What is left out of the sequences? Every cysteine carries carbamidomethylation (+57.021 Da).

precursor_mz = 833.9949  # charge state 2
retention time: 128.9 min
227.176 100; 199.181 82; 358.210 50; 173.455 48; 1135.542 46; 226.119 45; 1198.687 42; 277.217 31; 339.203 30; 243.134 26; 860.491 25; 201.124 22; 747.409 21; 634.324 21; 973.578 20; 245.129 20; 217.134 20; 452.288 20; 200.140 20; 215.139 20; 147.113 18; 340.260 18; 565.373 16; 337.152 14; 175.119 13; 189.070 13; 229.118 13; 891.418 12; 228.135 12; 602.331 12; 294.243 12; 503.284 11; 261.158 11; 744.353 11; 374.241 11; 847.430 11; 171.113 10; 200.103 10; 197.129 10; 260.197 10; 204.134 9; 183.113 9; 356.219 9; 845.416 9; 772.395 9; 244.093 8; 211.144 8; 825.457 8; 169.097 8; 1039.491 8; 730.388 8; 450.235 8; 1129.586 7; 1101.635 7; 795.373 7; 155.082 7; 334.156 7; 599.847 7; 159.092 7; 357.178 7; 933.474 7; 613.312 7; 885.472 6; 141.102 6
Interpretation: IILEPQILLMENLK
Chance of being right: 0.99
PTMs: none; Monoisotopic mass: 1665.9739 Da; Error: +0.8 ppm; Intensity explained: 42%; Backbone bonds with an ion: 12 of 13; Source protein: Catabolite control protein A (ccpA, D5RBC5); Residues: 320-333; Neutral mass: 1665.975 Da; Order not fixed by the main ion series: none
Ions assigned:
147.113 y1
260.197 y2
374.241 y3
503.284 y4
634.324 y5
747.409 y6
860.491 y7
973.578 y8
1101.635 y9
1198.687 y10
599.847 y10 2+
227.176 b2
340.260 b3
730.388 y6-NH3
199.181 a2
339.203 internal PQI
356.219 internal ILE
357.178 internal ENL
452.288 internal PQIL
565.373 internal PQILL
Probable co-eluting peptide: MGLNDPFFMQYFR (2+), giving y1 175.119, b2 189.070, y4 613.312, y5 744.353, y6 891.418, y8 1135.542

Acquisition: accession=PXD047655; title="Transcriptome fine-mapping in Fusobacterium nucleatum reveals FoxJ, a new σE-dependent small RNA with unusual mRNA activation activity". Species: Fusobacterium nucleatum subsp. nucleatum ATCC 23726. The sample: strain: ATCC 23726; material: cells; genome: NZ_CP028109.1. enzyme=trypsin. Measured on Orbitrap Fusion (HCD).